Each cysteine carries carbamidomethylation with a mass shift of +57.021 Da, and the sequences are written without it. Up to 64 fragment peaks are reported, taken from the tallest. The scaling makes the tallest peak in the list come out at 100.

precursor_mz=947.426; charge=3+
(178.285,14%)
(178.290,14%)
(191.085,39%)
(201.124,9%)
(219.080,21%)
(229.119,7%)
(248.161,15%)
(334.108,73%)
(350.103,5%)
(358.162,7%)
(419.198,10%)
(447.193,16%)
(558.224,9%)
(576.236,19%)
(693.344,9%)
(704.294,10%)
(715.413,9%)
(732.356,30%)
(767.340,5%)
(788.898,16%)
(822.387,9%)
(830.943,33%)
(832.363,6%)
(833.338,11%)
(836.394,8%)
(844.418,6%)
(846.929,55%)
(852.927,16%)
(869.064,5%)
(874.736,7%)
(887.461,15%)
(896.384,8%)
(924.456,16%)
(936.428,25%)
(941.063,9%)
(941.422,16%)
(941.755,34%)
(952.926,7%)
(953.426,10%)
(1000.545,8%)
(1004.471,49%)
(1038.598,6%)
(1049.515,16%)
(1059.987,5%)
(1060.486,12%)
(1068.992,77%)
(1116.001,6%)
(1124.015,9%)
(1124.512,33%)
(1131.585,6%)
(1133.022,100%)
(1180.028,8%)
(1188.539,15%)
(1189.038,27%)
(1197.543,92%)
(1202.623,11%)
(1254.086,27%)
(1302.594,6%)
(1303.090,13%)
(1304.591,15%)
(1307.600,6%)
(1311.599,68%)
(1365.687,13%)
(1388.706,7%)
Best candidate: SMDLEQECE[+14.0157]QLREELNETNSE[+14.0157]TK, probability 0.85
Mods: methylation on E9 and methylation on E21
Intensity explained: 81%
Bonds covered: 16 of 22
Source protein: DNA-directed RNA polymerase subunit beta' (rpoC, P0A8T8)
Neutral mass: 2839.256 Da
Annotated peaks: 248.161 is y2 | 693.344 is y6 | 822.387 is y7 | 936.428 is y8 | 1049.515 is y9 | 1307.600 is y11 | 732.356 is y12++ | 788.898 is y13++ | 852.927 is y14++ | 924.456 is y15++ | 1004.471 is y16++ | 1068.992 is y17++ | 1133.022 is y18++ | 1197.543 is y19++ | 1254.086 is y20++ | 836.394 is y20+++ | 1311.599 is y21++ | 874.736 is y21+++ | 219.080 is b2 | 334.108 is b3 | 447.193 is b4 | 576.236 is b5 | 704.294 is b6 | 833.338 is b7 | 767.340 is b12++ | 896.384 is b14++ | 952.926 is b15++ | 844.418 is y14-NH3++ | 1059.987 is y17-H2O++ | 1060.486 is y17-NH3++ | 1124.015 is y18-H2O++ | 1124.512 is y18-NH3++ | 1188.539 is y19-H2O++ | 1189.038 is y19-NH3++ | 1302.594 is y21-H2O++ | 1303.090 is y21-NH3++ | 558.224 is b5-H2O | 191.085 is a2 | 419.198 is a4 | 941.422 is precursor-H2O+++ | 941.755 is precursor-NH3+++ | 201.124 is DL-CO internal | 229.119 is DL internal | 358.162 is DLE internal | 953.426 is b15++ M+1

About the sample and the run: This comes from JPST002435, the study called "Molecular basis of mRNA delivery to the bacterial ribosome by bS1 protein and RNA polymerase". The biological source of the sample is Escherichia coli. The sample: fraction: peptide SEC fraction 8. The peptides result from digestion with trypsin. Mass spectrometer Orbitrap Fusion Lumos, fragmentation HCD.